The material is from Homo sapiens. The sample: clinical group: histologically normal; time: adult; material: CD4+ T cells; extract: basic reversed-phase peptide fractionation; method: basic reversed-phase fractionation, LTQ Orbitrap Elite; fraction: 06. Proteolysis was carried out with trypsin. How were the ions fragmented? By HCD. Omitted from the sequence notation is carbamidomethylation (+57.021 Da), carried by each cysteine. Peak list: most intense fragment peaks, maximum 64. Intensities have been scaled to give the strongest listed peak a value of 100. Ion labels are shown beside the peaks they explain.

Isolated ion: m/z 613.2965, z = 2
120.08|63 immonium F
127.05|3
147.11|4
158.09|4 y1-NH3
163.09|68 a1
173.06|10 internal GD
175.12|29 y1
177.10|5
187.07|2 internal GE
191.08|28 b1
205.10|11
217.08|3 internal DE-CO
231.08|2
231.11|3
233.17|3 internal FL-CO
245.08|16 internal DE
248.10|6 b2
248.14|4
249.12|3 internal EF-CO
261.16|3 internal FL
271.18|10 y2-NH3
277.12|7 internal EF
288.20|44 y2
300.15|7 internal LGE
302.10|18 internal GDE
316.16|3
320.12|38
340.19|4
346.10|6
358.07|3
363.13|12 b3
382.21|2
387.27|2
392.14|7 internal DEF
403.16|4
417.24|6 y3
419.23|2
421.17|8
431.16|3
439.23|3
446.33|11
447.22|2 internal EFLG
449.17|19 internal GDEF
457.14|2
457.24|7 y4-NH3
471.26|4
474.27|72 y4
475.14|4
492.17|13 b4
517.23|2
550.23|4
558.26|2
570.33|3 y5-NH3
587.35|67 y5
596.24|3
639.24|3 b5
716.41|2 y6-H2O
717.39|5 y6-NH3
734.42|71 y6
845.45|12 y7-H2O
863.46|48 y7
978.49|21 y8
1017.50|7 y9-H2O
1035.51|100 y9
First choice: [Carbamyl]-FGDEFLGELR - 99%
PTMs: carbamylation on the N-terminus
Chemical formula: C55H80N14O18
Calculated monoisotopic mass: 1224.5775 Da
Precursor error: +0.8 ppm
Share of listed intensity explained: 85%
Backbone bonds with an ion: 9 of 9